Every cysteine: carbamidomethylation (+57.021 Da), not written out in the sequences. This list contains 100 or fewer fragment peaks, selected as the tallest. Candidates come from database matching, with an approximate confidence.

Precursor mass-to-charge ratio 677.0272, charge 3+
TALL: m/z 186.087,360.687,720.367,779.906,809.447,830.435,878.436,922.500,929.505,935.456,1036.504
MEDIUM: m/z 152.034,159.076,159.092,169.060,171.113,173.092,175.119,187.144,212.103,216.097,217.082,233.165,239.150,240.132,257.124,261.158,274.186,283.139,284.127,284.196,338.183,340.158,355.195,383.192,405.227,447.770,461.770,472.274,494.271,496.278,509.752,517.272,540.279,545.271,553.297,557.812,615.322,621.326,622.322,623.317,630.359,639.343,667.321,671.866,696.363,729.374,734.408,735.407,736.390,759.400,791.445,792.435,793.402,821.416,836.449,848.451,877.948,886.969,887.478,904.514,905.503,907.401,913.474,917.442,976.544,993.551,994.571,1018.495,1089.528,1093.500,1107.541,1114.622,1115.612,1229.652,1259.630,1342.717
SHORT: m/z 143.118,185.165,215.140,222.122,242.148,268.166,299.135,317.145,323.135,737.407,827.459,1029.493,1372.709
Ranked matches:
1. GQATISEIDGKVAEINEVR: 99%
Molecular formula: C85H145N25O32 | Calculated mass: 2028.0487 Da | Share of listed intensity explained: 34% | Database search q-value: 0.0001 | From protein: DNA-directed RNA polymerase subunit beta' (rpoC, A0ABM5M3F4) | Taxon: Bacillus atrophaeus | Measured neutral mass: 2028.060 Da
Fragment annotation: b17²⁺ = 878.436, b2 = 186.087, y14²⁺ = 779.906, y7 = 830.435, y8 = 929.505, y17²⁺ = 922.500, b2-NH3 = 169.060, y16²⁺ 13C = 887.478, y11 = 1229.652, y1 = 175.119, y16²⁺ = 886.969, y15²⁺ = 836.449, y10 = 1114.622, y2 = 274.186, y6 = 759.400, y5 = 630.359, b3 = 257.124, y10²⁺ = 557.812, y13²⁺ = 736.390, y4 = 517.272, y11²⁺ = 615.322, y12 = 1342.717, y12²⁺ = 671.866, y17-H2O²⁺ = 913.474, b6-H2O = 540.279, b4-H2O = 340.158
Likely also present: QKPDAVLGLATGGTPEGVYR (3+), giving y2 = 338.183, y4 = 494.271, y5 = 623.317, b6 = 639.343, y6 = 720.367, b8 = 809.447, y7 = 821.416, y9 = 935.456, y10 = 1036.504, y11 = 1107.541

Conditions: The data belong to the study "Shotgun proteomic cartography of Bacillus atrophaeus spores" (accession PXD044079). The sample analysed here came from Bacillus atrophaeus ATCC 9372. Sample conditions: strain: ATCC 9372; material: spores; extract: SDS-PAGE single band, trypsin digest. Proteolysis was carried out with trypsin. Recorded on Q Exactive HF.